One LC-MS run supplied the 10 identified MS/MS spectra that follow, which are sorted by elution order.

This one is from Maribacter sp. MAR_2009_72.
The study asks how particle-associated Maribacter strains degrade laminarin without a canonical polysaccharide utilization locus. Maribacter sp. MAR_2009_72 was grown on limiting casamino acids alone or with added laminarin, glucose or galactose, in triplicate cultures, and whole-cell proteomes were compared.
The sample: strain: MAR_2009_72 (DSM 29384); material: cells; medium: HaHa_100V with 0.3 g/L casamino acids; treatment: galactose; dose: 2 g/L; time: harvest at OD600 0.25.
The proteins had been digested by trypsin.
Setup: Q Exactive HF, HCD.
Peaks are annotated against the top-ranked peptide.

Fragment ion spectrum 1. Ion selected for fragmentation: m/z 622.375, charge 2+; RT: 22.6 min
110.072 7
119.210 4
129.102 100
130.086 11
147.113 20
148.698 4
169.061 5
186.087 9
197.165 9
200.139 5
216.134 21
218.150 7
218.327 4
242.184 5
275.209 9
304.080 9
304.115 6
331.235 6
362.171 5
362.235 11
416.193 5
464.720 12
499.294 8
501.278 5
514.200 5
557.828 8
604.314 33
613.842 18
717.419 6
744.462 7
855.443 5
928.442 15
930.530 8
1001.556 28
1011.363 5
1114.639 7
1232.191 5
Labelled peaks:
147.113,y1
218.150,y2
331.235,y3
744.462,y7
930.530,y9
1001.556,y10
501.278,y10^2+
1114.639,y11
557.828,y11^2+
242.184,b2
499.294,b5
129.102,y1-18
130.086,y1-17
200.139,y2-18
Potential peptides:
1) KIAADKGIDLAK selected as M+1	99%
Calculated monoisotopic mass: 1241.7343 Da | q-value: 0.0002

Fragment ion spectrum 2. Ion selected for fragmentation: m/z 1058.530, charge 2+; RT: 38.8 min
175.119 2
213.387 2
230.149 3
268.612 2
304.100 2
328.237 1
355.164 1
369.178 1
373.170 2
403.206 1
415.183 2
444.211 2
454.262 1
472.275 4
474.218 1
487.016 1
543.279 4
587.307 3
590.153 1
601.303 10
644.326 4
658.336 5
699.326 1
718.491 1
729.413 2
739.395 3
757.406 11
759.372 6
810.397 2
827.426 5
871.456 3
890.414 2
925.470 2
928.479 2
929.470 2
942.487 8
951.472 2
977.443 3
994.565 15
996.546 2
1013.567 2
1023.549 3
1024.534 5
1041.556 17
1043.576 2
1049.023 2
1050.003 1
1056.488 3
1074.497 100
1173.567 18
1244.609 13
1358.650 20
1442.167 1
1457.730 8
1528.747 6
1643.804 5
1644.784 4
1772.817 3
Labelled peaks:
175.119,y1
403.206,y4
601.303,y6
759.372,y8
890.414,y9
977.443,y10
1074.497,y11
1173.567,y12
1244.609,y13
1358.650,y14
1528.747,y16
1772.817,y18
472.275,b4
587.307,b5
658.336,b6
757.406,b7
871.456,b8
942.487,b9
1041.556,b10
1056.488,y11-18
454.262,b4-18
739.395,b7-18
925.470,b9-17
1023.549,b10-18
1024.534,b10-17
729.413,a7
1013.567,a10
1049.023,precursor-18^2+
230.149,internal-TK
373.170,internal-KED
415.183,internal-EDAV
444.211,internal-KEDA
474.218,internal-TKED
Potential peptides:
1) ITKEDAVNAVPSMGTPTGGNR selected as M+1	99%
Calculated monoisotopic mass: 2114.0426 Da | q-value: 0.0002

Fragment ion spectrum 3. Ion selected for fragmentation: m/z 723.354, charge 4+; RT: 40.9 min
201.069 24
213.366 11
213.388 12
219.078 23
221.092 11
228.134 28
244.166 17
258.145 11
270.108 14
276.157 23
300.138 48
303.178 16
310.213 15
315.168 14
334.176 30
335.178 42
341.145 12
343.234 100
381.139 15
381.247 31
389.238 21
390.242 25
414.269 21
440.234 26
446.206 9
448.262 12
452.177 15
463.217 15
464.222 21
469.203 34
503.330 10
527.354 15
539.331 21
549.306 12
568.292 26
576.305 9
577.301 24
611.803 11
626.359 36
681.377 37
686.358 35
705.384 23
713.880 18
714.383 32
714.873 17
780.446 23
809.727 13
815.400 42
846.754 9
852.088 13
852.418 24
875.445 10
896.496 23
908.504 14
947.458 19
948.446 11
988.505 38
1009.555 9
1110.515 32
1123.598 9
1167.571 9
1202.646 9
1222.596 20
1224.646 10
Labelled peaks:
303.178,y2
440.234,y3
568.292,y4
681.377,y5
780.446,y6
908.504,y7
1009.555,y8
1123.598,y9
1224.646,y10
875.445,y14^2+
988.505,y16^2+
1222.596,y21^2+
815.400,y21^3+
219.078,b2
446.206,b4
201.069,b2-18
300.138,b3-18
270.108,internal-PGD
315.168,internal-SVQ
341.145,internal-PGDA
469.203,internal-PGDAQ
Potential peptides:
1) MSVQPGDAQPEKFSYTNTQVLQHQR selected as M+1	98%
Calculated monoisotopic mass: 2888.3875 Da | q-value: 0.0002

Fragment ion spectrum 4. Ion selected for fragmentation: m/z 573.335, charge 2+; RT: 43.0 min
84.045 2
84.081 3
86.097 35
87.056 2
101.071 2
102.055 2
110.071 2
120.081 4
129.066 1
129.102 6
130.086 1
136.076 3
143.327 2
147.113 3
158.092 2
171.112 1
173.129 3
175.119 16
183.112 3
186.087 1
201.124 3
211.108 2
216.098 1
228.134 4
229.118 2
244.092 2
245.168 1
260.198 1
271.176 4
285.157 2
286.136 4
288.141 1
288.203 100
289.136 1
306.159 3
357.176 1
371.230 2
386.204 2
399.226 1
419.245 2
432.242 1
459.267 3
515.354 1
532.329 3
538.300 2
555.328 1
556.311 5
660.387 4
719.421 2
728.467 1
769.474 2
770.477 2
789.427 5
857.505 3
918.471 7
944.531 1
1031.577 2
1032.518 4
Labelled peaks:
147.113,y1
260.198,y2
515.354,y5
728.467,y7
857.505,y8
944.531,y9
1031.577,y10
201.124,b2
129.102,y1-18
130.086,y1-17
183.112,b2-18
173.129,a2
285.157,internal-NVA
84.045,Imm-E-18
84.081,Imm-K-17
86.097,Imm-L/I
87.056,Imm-N
102.055,Imm-E
Potential peptides:
1) ISSENVAAIIK selected as M+1	95%
Calculated monoisotopic mass: 1143.6499 Da | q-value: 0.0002

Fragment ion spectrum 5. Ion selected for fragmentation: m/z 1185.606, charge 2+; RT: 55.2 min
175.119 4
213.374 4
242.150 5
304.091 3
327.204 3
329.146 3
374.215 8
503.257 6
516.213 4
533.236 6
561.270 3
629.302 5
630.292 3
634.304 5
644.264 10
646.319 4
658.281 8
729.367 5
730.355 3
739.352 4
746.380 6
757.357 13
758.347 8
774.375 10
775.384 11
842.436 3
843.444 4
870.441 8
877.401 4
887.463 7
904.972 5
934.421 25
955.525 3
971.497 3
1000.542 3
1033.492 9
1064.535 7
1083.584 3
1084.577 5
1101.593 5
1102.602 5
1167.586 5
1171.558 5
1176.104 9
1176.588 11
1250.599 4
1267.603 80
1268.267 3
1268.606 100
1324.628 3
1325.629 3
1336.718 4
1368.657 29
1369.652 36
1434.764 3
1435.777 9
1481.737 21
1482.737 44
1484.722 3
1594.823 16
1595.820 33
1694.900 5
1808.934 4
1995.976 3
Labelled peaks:
175.119,y1
374.215,y3
503.257,y4
877.401,y8
934.421,y9
1033.492,y10
1267.603,y12
634.304,y12^2+
1368.657,y13
1481.737,y14
1594.823,y15
242.150,b2
561.270,b5
774.375,b7
887.463,b8
1000.542,b9
1101.593,b10
1434.764,b13
658.281,b6-17
757.357,b7-17
870.441,b8-17
1083.584,b10-18
1084.577,b10-17
746.380,a7
327.204,internal-NVI
329.146,internal-DNV
775.384,b7 13C
1102.602,b10 13C
1268.606,y12 13C
1369.652,y13 13C
1435.777,b13 13C
1482.737,y14 13C
1595.820,y15 13C
Potential peptides:
1) LQGFDNVILTPHVGGSTEEAQR selected as M+2	99%
Calculated monoisotopic mass: 2367.1819 Da | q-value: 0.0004

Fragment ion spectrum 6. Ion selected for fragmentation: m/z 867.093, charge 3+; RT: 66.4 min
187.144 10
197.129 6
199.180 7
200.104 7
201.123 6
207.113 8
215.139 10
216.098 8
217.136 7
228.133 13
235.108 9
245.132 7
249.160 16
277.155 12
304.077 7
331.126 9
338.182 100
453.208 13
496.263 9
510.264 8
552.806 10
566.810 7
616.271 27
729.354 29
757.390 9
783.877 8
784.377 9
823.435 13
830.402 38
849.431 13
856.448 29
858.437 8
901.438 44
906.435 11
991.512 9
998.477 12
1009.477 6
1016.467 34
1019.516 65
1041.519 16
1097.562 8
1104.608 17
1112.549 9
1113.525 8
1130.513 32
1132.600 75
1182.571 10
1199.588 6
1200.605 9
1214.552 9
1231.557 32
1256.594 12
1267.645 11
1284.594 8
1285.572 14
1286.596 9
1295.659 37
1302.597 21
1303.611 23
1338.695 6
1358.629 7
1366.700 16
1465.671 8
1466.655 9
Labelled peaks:
338.182,y2
453.208,y3
616.271,y4
729.354,y5
830.402,y6
901.438,y7
1016.467,y8
1130.513,y9
1231.557,y10
1302.597,y11
1465.671,y12
201.123,b2
757.390,b7
856.448,b8
1019.516,b9
510.264,b9^2+
1132.600,b10
566.810,b10^2+
1295.659,b11
1366.700,b12
1284.594,y11-18
1285.572,y11-17
1104.608,a10
187.144,internal-TL-28
197.129,internal-TL-18
207.113,internal-YA-28
215.139,internal-TL
216.098,internal-TN
235.108,internal-YA
249.160,internal-YL-28
277.155,internal-YL
331.126,internal-TND
1303.611,y11 13C
Potential peptides:
1) LSGIDRDVYLYATNDATLYDYR selected as M+2	99%
Calculated monoisotopic mass: 2596.2445 Da | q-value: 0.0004

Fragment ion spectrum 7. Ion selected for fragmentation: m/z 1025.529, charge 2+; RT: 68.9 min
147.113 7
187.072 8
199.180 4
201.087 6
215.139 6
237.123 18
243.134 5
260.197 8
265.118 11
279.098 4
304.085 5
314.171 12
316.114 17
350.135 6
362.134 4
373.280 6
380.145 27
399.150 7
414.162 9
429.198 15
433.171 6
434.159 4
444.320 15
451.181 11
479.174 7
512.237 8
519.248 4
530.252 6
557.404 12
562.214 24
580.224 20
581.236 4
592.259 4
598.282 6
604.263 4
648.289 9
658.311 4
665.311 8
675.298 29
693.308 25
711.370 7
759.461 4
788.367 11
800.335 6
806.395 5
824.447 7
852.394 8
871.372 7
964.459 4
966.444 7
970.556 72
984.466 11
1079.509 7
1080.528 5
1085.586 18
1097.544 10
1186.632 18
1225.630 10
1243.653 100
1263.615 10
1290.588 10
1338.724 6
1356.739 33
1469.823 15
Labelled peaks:
147.113,y1
260.197,y2
373.280,y3
444.320,y4
557.404,y5
759.461,y7
970.556,y9
1085.586,y10
1186.632,y11
1243.653,y12
1356.739,y13
1469.823,y14
265.118,b2
380.145,b3
451.181,b4
580.224,b5
693.308,b6
806.395,b7
964.459,b9
1290.588,b12
1225.630,y12-18
1338.724,y13-18
362.134,b3-18
433.171,b4-18
562.214,b5-18
675.298,b6-18
237.123,a2
665.311,a6
187.072,internal-DA
201.087,internal-AE
215.139,internal-EL-28
243.134,internal-EL
279.098,internal-YD
314.171,internal-AEL
316.114,internal-DAE
350.135,internal-YDA
414.162,internal-DPNS
429.198,internal-DAEL
479.174,internal-YDAE
598.282,internal-PNSDIA
Potential peptides:
1) TYDAELIGTDPNSDIALLK selected as M+1	99%
Calculated monoisotopic mass: 2048.0314 Da | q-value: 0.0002

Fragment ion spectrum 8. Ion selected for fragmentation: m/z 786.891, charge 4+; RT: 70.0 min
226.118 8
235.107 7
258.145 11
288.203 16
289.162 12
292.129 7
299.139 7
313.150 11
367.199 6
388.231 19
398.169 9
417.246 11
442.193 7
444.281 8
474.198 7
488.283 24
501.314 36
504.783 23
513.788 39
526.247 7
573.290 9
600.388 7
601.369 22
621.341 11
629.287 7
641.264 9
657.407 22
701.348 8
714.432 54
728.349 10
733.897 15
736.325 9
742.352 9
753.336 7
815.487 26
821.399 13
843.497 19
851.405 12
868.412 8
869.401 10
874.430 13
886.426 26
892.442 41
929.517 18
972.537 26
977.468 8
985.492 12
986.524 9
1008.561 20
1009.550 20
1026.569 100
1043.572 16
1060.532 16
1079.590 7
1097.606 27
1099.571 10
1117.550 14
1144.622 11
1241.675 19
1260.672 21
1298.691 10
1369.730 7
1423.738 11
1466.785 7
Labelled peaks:
289.162,y2
388.231,y3
501.314,y4
600.388,y5
657.407,y6
714.432,y7
929.517,y9
1026.569,y10
513.788,y10^2+
1097.606,y11
1260.672,y12
1423.738,y13
258.145,b3
573.290,b6
701.348,b7
886.426,b9
985.492,b10
1008.561,y10-18
1009.550,y10-17
504.783,y10-18^2+
1079.590,y11-18
442.193,b5-18
868.412,b9-18
869.401,b9-17
235.107,internal-AY
292.129,internal-YQ
313.150,internal-PNT
398.169,internal-AYY
Potential peptides:
1) SAVSDLQNAVTGSYQQAYYAPNTGGVLVNR selected as M+1	95%
Calculated monoisotopic mass: 3142.5320 Da | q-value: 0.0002

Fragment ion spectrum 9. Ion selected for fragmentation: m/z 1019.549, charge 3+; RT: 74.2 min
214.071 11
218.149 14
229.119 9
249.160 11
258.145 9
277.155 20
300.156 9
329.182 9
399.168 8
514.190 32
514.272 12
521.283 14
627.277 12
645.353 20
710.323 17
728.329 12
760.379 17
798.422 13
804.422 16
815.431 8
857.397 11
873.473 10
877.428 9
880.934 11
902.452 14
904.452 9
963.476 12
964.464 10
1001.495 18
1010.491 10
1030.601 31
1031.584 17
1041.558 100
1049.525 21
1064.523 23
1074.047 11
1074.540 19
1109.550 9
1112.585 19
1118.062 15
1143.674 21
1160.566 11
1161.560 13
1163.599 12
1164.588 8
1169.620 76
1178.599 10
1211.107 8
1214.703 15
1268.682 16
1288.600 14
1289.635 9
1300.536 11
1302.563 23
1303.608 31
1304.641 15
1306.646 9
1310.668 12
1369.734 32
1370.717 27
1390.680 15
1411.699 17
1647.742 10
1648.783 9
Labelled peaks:
218.149,y2
645.353,y7
760.379,y8
873.473,y9
1041.558,y11
521.283,y11^2+
1112.585,y12
1169.620,y13
1268.682,y14
1369.734,y15
804.422,b7
1030.601,b9
1143.674,b10
1214.703,b11
329.182,y3-18
258.145,internal-TVG
300.156,internal-LAD
Potential peptides:
1) KVTFDNVLLLADGSNVTVGAPAIDGAAVEAK selected as M+1	85%
2) KVTFDNVLLLADGSN(+0.98)VTVGAPAIDGAAVEAK	5%
The 1 Da shift has two readings: isotope or deamidation.
Calculated monoisotopic mass: 3054.6237 Da | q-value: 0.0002

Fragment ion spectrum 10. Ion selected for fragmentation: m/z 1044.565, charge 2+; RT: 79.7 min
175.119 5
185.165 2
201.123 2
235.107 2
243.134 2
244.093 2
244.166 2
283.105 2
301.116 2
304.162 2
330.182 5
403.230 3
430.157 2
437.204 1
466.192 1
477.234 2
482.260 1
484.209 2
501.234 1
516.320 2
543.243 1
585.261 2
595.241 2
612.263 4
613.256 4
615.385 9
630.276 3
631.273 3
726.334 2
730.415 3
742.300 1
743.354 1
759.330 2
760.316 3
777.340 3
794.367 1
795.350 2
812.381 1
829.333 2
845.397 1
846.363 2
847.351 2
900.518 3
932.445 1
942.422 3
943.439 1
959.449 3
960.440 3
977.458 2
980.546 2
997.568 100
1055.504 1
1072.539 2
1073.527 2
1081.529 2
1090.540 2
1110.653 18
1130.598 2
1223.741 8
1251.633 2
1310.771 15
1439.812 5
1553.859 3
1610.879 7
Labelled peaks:
175.119,y1
304.162,y2
403.230,y3
516.320,y4
615.385,y5
730.415,y6
900.518,y8
997.568,y9
1110.653,y10
1223.741,y11
1310.771,y12
1439.812,y13
1553.859,y14
1610.879,y15
235.107,b2
477.234,b4
777.340,b7
977.458,b9
1090.540,b10
980.546,y9-17
330.182,b3-18
631.273,b6-17
759.330,b7-18
760.316,b7-17
846.363,b8-18
847.351,b8-17
959.449,b9-18
960.440,b9-17
1072.539,b10-18
1073.527,b10-17
201.123,internal-SL
243.134,internal-LE
244.093,internal-NE
283.105,internal-EGN-18
301.116,internal-EGN
430.157,internal-EGNE
482.260,internal-PGLDV
Potential peptides:
1) FSLEGNESLIPGLDVIVER selected as M+1	90%
Calculated monoisotopic mass: 2086.0946 Da | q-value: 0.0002